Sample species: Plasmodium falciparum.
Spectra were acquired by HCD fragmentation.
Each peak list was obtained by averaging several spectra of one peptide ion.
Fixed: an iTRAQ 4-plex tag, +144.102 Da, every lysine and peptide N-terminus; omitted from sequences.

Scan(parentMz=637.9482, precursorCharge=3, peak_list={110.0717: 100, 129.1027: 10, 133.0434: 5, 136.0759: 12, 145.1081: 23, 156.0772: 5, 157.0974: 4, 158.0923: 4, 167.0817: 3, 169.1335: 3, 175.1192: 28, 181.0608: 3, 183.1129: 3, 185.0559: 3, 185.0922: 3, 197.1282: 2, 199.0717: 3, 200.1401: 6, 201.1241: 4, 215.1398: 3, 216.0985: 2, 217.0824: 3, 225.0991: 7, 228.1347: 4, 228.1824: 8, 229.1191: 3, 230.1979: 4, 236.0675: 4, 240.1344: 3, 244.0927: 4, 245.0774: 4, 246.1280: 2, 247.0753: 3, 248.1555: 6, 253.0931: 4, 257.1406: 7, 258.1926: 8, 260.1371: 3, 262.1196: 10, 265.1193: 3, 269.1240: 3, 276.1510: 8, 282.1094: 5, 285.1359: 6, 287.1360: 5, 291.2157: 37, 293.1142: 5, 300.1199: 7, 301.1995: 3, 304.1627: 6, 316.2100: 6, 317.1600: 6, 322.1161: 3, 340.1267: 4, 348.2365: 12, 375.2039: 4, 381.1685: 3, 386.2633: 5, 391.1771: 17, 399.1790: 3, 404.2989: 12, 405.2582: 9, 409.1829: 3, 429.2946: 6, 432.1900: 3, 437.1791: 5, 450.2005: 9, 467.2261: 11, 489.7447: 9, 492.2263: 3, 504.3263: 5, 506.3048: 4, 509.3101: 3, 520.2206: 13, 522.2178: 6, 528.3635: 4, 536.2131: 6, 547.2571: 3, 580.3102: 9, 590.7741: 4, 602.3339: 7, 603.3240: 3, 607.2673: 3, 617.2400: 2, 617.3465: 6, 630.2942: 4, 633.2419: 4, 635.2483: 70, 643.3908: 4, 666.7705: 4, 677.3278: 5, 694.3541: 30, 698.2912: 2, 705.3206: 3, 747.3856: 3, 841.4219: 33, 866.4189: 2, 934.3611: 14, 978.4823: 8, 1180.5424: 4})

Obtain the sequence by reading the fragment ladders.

The 3+ precursor at m/z 637.9482 corresponds to a neutral mass of 1910.823 Da.

The y series goes from the C-terminus, and its starting value is water plus a proton (19.018):
y1 175.1192: +156.1014 = R
y2 304.1627: +129.0435 = E
y3 467.2261: +163.0634 = Y
y4 580.3102: +113.0841 = L/I
y5 694.3541: +114.0439 = N
y6 841.4219: +147.0678 = F
y7 978.4823: +137.0604 = H
y9 1180.5424: +202.0601 = a gap consistent with A + M, or C + V, or D + S
Difference between MH+ and the last y ion: 731.29 = an unread stretch

Take a proton (1.007) as the start and read the b series from the N-terminus:
b1 276.1510: +275.1437 = M with the terminal +144.10
b2 391.1771: +115.0261 = D
b3 520.2206: +129.0435 = E
b4 635.2483: +115.0277 = D
b? 934.3611: +299.1128 = an unread stretch

From b 635.2483, y 1180.5424 and the neutral mass: 97.05 = P

Putting the steps together: MDEDP[202.0601 Da]HFNLYER. This is not a full sequence. L stands for leucine or isoleucine, which have the same mass.

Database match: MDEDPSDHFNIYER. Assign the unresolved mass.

202.0601 = SD (calculated 202.059)
Total: 1910.823 Da calculated, 1910.823 Da from the precursor.

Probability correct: 0.99
Fragment annotation:
| m/z | ion |
|---|---|
| 110.0717 | Imm-H |
| 635.2483 | b4 |
| 841.4219 | y6 |
| 694.3541 | y5 |
| 175.1192 | y1 |
| 145.1081 | tag ion |
| 391.1771 | b2 |
| 934.3611 | b7 |
| 520.2206 | b3 |
| 136.0759 | Imm-Y |
| 467.2261 | y3 |
| 262.1196 | internal FN |
| 580.3102 | y4 |
| 489.7447 | y7++ |
| 450.2005 | y3-NH3 |
| 276.1510 | b1 |
| 978.4823 | y7 |
| 225.0991 | internal DH-CO |
| 257.1406 | internal HF-CO |
| 300.1199 | internal DPS |
| 248.1555 | a1 |
| 285.1359 | internal HF |
| 536.2131 | b8++ |
| 304.1627 | y2 |
| 200.1401 | internal NI-CO |
| 437.1791 | internal PSDH |
| 287.1360 | y2-NH3 |
| 282.1094 | internal DPS-H2O |
| 677.3278 | y5-NH3 |
| 293.1142 | internal YE |
| 228.1347 | internal NI |
| 245.0774 | internal DE |
| 590.7741 | y9++ |
| 253.0931 | internal DH |
| 630.2942 | y10-H2O++ |
| 1180.5424 | y9 |
| 375.2039 | internal FNI |
| 158.0923 | y1-NH3 |
| 666.7705 | b10++ |
| 157.0974 | internal PS-CO |
| 340.1267 | internal SDH |
| 492.2263 | a3 |
| 322.1161 | internal SDH-H2O |
| 265.1193 | internal YE-CO |
| 547.2571 | y8++ |
| 399.1790 | internal HFN |
| 185.0922 | internal PS |
| 217.0824 | internal DE-CO |
| 167.0817 | internal PS-H2O |
| 617.2400 | b4-H2O |
| 698.2912 | internal PSDHFN |